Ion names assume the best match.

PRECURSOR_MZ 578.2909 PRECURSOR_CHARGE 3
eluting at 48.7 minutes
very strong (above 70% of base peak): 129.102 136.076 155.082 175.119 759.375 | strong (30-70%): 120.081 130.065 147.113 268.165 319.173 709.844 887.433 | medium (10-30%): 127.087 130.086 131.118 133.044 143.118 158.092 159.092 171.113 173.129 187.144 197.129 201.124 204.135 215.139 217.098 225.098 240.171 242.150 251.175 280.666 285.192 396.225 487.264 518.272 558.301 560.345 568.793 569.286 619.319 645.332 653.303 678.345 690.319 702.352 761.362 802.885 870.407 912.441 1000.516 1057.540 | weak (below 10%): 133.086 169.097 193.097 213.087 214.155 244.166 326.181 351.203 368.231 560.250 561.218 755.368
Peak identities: Imm-C(cam) at 133.044; b2(2+) at 158.092; Imm-W at 159.092; y1 at 175.119; y5(2+) at 280.666; y11(2+) at 653.303; y12(2+) at 709.844; y13(2+) at 802.885
Best match: KWLC[Carbamidomethyl]NDQIDAGTRR [probable]
Modifications: carbamidomethylation on C4 | Chemical formula: C72H117N25O23S | Error: +2.0 ppm | Bonds covered: 5 of 13 | Species: Homo sapiens | Observed mass: 1731.851 Da | Residues the ladder does not order: C4-D9, A10-R13

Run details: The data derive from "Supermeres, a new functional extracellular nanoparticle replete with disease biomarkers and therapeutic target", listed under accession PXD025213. Material from Homo sapiens was analysed. Extracellular nanoparticles (small extracellular vesicles, non-vesicular fractions, exomeres and supermeres) were isolated from DiFi colorectal cancer cells by sequential ultracentrifugation and iodixanol gradients. Their proteomes were compared by LC-MS/MS to define the protein content of supermeres. Peptides were generated by digestion with trypsin. The instrument in this experiment was Q Exactive Plus; ions were fragmented by HCD.